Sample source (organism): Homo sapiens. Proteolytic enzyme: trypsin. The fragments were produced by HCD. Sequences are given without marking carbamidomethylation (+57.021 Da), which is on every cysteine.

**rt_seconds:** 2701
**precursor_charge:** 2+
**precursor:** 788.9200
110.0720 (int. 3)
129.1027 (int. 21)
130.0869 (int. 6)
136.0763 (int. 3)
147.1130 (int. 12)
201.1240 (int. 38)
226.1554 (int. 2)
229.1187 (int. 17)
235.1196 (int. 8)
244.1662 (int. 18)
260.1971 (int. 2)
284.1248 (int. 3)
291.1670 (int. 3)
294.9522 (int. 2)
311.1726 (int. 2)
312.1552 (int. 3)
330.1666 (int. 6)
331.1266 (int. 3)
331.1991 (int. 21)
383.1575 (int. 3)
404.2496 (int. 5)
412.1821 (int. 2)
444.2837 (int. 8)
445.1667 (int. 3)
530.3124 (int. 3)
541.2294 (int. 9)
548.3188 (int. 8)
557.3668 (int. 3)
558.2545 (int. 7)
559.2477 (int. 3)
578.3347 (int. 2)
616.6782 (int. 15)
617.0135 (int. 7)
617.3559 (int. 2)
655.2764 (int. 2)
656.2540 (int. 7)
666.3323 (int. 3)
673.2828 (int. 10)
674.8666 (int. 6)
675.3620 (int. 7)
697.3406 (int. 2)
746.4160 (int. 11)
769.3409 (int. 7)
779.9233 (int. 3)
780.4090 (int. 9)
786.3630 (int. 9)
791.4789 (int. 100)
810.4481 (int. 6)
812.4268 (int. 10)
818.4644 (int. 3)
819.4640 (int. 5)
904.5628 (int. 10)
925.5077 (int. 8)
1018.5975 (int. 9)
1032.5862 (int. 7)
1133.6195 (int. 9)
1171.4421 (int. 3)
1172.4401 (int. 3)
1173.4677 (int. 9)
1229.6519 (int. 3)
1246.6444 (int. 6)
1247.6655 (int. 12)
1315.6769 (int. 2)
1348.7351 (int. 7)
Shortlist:
* DLTNN(deam)NIPHLLSPK, 80%
* DLTNNN(deam)IPHLLSPK, 15%
Source protein: Cyclin-dependent kinase-like 5 (CDKL5, O76039) | Precursor neutral mass: 1575.825 Da
Explained peaks (best match): [(791.4789, "y7"), (201.1240, "a2"), (129.1027, "y1-H2O"), (331.1991, "y3"), (244.1662, "y2"), (229.1187, "b2"), (1247.6655, "y11"), (147.1130, "y1"), (673.2828, "b6"), (904.5628, "y8"), (786.3630, "b7"), (780.4090, "precursor-NH3++"), (541.2294, "b5-H2O"), (1018.5975, "y9"), (444.2837, "y4"), (235.1196, "int. PH"), (548.3188, "int. PHLLS"), (1348.7351, "y12"), (656.2540, "b6-NH3"), (675.3620, "y12++ M+1"), (769.3409, "b7-NH3"), (674.8666, "y12++"), (330.1666, "b3"), (1246.6444, "b11"), (130.0869, "y1-NH3"), (557.3668, "y5"), (779.9233, "precursor-H2O++"), (312.1552, "b3-H2O"), (331.1266, "int. TNN(deam)"), (445.1667, "int. TNN(deam)N"), (110.0720, "H immonium"), (226.1554, "y2-H2O"), (1315.6769, "b12-H2O")]